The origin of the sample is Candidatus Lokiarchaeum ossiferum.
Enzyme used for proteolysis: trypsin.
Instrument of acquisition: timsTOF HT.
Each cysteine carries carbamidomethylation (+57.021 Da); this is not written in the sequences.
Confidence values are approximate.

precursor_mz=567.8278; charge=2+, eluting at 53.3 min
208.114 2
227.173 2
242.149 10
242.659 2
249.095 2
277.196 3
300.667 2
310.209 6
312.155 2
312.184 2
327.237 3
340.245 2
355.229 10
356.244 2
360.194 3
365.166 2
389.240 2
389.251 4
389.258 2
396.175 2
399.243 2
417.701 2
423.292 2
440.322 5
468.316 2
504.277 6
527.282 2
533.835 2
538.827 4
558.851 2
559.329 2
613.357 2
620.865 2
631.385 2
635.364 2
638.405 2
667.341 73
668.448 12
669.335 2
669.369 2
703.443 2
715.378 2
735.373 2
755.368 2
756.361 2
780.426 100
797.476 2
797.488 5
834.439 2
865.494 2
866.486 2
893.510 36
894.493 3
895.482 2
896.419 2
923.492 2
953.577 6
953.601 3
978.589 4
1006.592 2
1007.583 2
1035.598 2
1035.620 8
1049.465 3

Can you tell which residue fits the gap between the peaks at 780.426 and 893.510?
That is a gap of 113.084, so it matches leucine or isoleucine (L/I) (residue mass 113.084).

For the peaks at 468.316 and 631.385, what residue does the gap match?
The match is tyrosine (Y): gap 163.069, residue mass 163.063.

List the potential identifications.
GALLLYDLTR
Confidence: firm

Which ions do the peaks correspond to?
389.251,y3
504.277,y4
667.341,y5
780.426,y6
893.510,y7
1006.592,y8
242.149,b3
468.316,b5
631.385,b6
440.322,a5
227.173,int LL